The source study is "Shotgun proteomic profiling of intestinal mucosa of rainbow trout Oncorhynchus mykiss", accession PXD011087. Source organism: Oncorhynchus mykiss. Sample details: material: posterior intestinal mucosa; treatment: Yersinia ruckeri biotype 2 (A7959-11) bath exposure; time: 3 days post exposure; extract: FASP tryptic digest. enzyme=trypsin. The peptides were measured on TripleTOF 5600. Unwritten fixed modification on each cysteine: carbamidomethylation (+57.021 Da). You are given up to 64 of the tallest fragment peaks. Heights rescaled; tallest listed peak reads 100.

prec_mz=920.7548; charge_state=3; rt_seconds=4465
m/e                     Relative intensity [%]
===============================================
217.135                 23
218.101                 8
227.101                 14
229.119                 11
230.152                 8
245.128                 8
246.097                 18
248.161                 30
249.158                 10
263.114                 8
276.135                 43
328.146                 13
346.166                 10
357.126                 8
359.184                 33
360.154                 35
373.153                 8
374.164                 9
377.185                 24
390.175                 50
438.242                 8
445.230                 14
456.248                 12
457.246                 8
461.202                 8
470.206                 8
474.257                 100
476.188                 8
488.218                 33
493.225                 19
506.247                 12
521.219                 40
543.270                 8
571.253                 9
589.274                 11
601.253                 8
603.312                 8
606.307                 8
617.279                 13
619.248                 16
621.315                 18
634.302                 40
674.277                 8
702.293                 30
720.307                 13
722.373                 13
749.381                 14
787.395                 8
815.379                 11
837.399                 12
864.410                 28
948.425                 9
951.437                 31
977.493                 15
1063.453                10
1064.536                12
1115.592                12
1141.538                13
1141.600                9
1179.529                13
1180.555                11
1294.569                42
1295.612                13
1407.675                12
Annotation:
  217.135 internal-PF-CO
  227.101 internal-PE
  229.119 y(4)-NH3++
  230.152 y(2)-H2O
  245.128 internal-PF
  248.161 y(2)
  276.135 b(2)
  360.154 internal-PFD
  373.153 b(3)-NH3
  390.175 b(3)
  456.248 y(4)-H2O
  461.202 internal-DTFP
  474.257 y(4)
  488.218 internal-PFDQ
  493.225 a(4)
  521.219 b(4)
  603.312 y(5)-H2O
  606.307 a(5)
  617.279 b(5)-NH3
  634.302 b(5)
  720.307 internal-PFDQMT
  722.373 y(6)
  837.399 y(7)
  951.437 y(8)
  1064.536 y(9)
  1294.569 y(11)
  1407.675 y(12)
Best match: FQNMIPFDQMTIDDLNDTFPETK
Probability: 0.99
Chemical formula: C122H182N28O41S2
Intensity explained: 58%
Bond coverage: 12 of 22
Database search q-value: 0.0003